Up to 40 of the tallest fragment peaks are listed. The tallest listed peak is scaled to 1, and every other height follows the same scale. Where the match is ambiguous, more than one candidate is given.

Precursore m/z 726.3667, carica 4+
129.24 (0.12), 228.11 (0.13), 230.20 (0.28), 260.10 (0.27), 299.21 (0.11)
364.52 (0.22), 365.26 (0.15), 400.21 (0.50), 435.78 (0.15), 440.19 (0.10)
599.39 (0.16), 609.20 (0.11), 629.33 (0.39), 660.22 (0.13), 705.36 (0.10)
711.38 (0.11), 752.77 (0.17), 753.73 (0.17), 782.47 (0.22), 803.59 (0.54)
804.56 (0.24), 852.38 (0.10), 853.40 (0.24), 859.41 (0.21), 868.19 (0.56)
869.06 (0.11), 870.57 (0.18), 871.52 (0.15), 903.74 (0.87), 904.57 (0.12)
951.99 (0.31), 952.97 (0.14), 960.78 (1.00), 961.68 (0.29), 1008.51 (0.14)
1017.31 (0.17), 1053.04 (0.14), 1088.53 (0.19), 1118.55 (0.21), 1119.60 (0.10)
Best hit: TQLDGNVAALNAETGETVWKVENSDIK
Conf.: 99%
Lower-ranked matches: none close
Molecular formula: C124H200N34O46 | Calculated mass: 2901.4356 Da | Mass error: +0.7 ppm | Matched intensity: 66%
Peak annotations:
129.24 (0.12) [y_1-18], 228.11 (0.13) [unknown], 230.20 (0.28) [b_2], 260.10 (0.27) [y_2], 299.21 (0.11) [unknown]
364.52 (0.22) [unknown], 365.26 (0.15) [unknown], 400.21 (0.50) [b_8^2], 435.78 (0.15) [unknown], 440.19 (0.10) [b_4-18]
599.39 (0.16) [unknown], 609.20 (0.11) [unknown], 629.33 (0.39) [b_6], 660.22 (0.13) [y_11^2], 705.36 (0.10) [y_6]
711.38 (0.11) [b_7-17], 752.77 (0.17) [unknown], 753.73 (0.17) [unknown], 782.47 (0.22) [b_8-17], 803.59 (0.54) [y_14^2]
804.56 (0.24) [unknown], 852.38 (0.10) [b_9-18], 853.40 (0.24) [b_9-17], 859.41 (0.21) [unknown], 868.19 (0.56) [y_15^2]
869.06 (0.11) [unknown], 870.57 (0.18) [b_9], 871.52 (0.15) [unknown], 903.74 (0.87) [y_16^2], 904.57 (0.12) [unknown]
951.99 (0.31) [unknown], 952.97 (0.14) [unknown], 960.78 (1.00) [y_17^2], 961.68 (0.29) [unknown], 1008.51 (0.14) [unknown]
1017.31 (0.17) [y_18^2], 1053.04 (0.14) [unknown], 1088.53 (0.19) [y_20^2], 1118.55 (0.21) [y_9], 1119.60 (0.10) [y_9 iso1]

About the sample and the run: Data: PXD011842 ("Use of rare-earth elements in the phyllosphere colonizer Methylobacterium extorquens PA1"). The analysed material came from Methylorubrum extorquens PA1. Sample details: strain: PA1; material: bacterial cells. Digestion enzyme: trypsin. Run on Orbitrap Fusion, fragmented with HCD. Fragment tolerance: 0.5 m/z.